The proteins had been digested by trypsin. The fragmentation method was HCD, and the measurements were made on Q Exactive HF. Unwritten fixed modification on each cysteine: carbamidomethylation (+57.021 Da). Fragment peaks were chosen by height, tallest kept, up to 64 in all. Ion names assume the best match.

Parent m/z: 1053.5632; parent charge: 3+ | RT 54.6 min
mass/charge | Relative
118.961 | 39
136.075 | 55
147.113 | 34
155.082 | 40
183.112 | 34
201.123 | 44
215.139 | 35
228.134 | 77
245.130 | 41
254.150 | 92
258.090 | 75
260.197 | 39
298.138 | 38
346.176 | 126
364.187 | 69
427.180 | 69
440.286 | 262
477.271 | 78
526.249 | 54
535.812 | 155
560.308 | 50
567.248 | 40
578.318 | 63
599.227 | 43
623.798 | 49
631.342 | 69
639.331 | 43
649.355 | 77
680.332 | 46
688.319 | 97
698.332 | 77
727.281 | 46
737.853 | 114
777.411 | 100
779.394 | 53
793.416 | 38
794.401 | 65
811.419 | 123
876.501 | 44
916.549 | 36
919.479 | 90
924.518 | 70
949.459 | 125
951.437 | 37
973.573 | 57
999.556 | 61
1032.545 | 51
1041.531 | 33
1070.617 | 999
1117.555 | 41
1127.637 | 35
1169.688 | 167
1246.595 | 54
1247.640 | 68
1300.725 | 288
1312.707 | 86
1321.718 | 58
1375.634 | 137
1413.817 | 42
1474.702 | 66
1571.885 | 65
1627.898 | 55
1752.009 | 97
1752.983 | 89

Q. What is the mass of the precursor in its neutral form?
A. 3157.668 Da, where the mass equals 3 times (m/z − 1.00728).

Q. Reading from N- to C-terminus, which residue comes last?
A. K, lysine.

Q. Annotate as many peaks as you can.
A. y1 (147.113), y2 (260.197), y8 (916.549), y9 (973.573), y10 (1070.617), y10^2+ (535.812), y11 (1169.688), y12 (1300.725), y13 (1413.817), y15 (1571.885), b2 (201.123), b3 (364.187), b4 (477.271), b5 (578.318), b6 (649.355), b7 (777.411), b9 (949.459), b11 (1117.555), b12 (1246.595), b13 (1375.634), b14 (1474.702), b2-H2O (183.112), b3-H2O (346.176), b5-H2O (560.308), b6-H2O (631.342), internal PG (155.082), internal LT (215.139), internal IM (245.130), internal VPG (254.150), internal PAE (298.138), internal PAEE (427.180), internal PAEEV (526.249), internal PAEEVL (639.331), imm. Y (136.075)

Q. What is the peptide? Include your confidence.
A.
- VTYLTAQGDPAEEVLGTIMVPGSQNTLLLK [0.99]

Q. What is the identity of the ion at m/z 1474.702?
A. At m/z 1474.702: b14, corresponding to the first 14 residues (VTYLTAQGDPAEEV), charge 1+.

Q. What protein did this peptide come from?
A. Collagen alpha-1(XIV) chain (COL14A1, E1BA17), residues 776 to 805.

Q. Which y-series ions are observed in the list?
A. y1, y2, y8, y9, y10, y11, y12, y13 and y15.